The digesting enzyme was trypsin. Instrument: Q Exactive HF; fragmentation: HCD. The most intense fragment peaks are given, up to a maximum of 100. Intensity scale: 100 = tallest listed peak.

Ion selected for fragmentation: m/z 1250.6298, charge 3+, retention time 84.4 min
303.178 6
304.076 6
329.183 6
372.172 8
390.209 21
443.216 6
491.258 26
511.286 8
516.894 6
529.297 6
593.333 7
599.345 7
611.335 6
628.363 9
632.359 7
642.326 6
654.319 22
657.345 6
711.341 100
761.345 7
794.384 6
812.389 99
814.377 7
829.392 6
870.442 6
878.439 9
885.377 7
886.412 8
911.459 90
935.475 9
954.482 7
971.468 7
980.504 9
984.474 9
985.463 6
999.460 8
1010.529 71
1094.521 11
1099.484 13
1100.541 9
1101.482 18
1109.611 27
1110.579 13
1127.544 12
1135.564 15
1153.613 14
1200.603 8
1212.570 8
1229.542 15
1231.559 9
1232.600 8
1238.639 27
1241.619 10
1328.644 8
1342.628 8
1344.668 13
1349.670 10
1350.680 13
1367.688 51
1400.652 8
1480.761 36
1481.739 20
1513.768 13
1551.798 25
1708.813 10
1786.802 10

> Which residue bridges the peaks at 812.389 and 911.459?
A gap of 99.070 fits valine (V), residue mass 99.068.

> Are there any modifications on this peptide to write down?
No, there is none to report.

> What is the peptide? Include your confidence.
- TVTLNVGASNTLDVQLEEDAQALEEVVVTGYTSQR (confidence 0.99)

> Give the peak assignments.
y_2 303.178, internal TLN 329.183, y_3 390.209, internal ALEE 443.216, y_4 491.258, b_5-18 511.286, b_5 529.297, b_6-17 611.335, b_6 628.363, y_5 654.319, y_6 711.341, y_7-18 794.384, y_7 812.389, y_8 911.459, y_9 1010.529, b_12-18 1153.613, y_22(2+) 1232.600, y_11 1238.639, y_12-18 1349.670, y_12-18+i 1350.680, y_12 1367.688, y_13 1480.761, b_15 1513.768, y_14 1551.798

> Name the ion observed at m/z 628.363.
m/z 628.363: b_6, the first 6 residues (TVTLNV), charge 1+.